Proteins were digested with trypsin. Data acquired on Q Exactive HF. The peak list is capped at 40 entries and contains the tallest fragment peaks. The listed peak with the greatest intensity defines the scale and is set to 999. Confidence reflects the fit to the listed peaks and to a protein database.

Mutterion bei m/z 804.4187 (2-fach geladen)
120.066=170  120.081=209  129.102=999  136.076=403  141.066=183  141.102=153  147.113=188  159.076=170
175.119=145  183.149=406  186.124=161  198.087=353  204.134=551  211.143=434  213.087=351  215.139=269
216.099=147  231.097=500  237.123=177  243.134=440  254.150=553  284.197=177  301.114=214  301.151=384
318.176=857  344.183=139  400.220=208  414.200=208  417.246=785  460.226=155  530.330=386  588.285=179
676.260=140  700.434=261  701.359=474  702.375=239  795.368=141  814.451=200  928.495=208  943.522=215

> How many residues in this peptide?
It contains 15 residues.

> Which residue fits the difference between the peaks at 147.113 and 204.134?
The observed gap, 57.021, agrees with the residue mass of glycine (G), 57.021.

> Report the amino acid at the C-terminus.
Lysine (K)

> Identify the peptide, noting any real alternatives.
GTIETYDQGLIVNGK
Confidence: 99%

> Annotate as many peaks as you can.
129.102 is y1-H2O+, 318.176 is y3+, 417.246 is y4+, 254.150 is b3-H2O+, 204.134 is y2+, 231.097 is internal ET, 243.134 is internal IE, 136.076 is imm(Y), 530.330 is y5+, 301.151 is y3-NH3+, 213.087 is internal ET-H2O, 215.139 is internal TI, 700.434 is y7+, 943.522 is y9+, 301.114 is internal DQG, 414.200 is internal DQGL, 400.220 is y4-NH3+, 147.113 is y1+, 141.066 is b2-H2O+, 284.197 is internal GLI, 159.076 is b2+, 186.124 is y2-H2O+, 344.183 is internal TIE
Probably co-isolated: ASGAEDFNILQNNGR, charge 2, m/z 803.38; its peaks: 175.119 is y1+, 216.099 is b3+, 460.226 is y4+, 588.285 is y5+, 814.451 is y7+, 928.495 is y8+